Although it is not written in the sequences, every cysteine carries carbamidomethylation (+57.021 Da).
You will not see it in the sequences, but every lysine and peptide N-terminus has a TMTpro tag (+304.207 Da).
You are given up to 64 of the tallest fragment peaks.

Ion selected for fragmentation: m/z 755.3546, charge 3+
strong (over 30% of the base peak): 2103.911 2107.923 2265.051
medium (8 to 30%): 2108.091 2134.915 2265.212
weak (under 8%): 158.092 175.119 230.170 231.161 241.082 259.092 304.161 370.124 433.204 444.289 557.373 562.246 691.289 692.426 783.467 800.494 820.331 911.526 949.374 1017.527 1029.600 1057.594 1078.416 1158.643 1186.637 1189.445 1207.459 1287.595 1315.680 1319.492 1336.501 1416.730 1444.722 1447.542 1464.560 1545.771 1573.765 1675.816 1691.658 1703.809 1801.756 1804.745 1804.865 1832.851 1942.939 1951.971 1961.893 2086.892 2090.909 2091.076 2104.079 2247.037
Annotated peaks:
| m/z | ion |
|---|---|
| 175.119 | y1 |
| 304.161 | y2 |
| 433.204 | y3 |
| 562.246 | y4 |
| 691.289 | y5 |
| 820.331 | y6 |
| 949.374 | y7 |
| 1078.416 | y8 |
| 1207.459 | y9 |
| 1336.501 | y10 |
| 1464.560 | y11 |
| 231.161 | b1++ |
| 800.494 | b4 |
| 1057.594 | b6 |
| 1186.637 | b7 |
| 1315.680 | b8 |
| 1444.722 | b9 |
| 1573.765 | b10 |
| 158.092 | y1-NH3 |
| 1189.445 | y9-H2O |
| 1447.542 | y11-NH3 |
| 557.373 | b2-NH3 |
| 783.467 | b4-NH3 |
| 911.526 | b5-NH3 |
| 1029.600 | a6 |
| 1158.643 | a7 |
| 1416.730 | a9 |
| 1545.771 | a10 |
Peptide candidates:
  RLPEQEEEEEEEEER: 99%
Chemical formula: C86[13C]7H147N23[15N]2O40; Theoretical neutral mass: 2263.0413 Da; Bonds covered: 12 of 14; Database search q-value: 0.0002; From protein: Protein phosphatase 1F (Ppm1f, Q9WVR7); Precursor neutral mass: 2263.042 Da; Order not shown by the fragments: L2-E4

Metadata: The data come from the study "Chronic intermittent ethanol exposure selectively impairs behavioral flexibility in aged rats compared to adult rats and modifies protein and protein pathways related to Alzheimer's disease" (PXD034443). Biological source: Rattus norvegicus. Sample conditions: material: hippocampus; time: aged (70 weeks old at start); tmt mix: ethanol gavage and water gavage rats; fraction: 22. Digestion of the proteins employed trypsin. MS instrument: Q Exactive HF.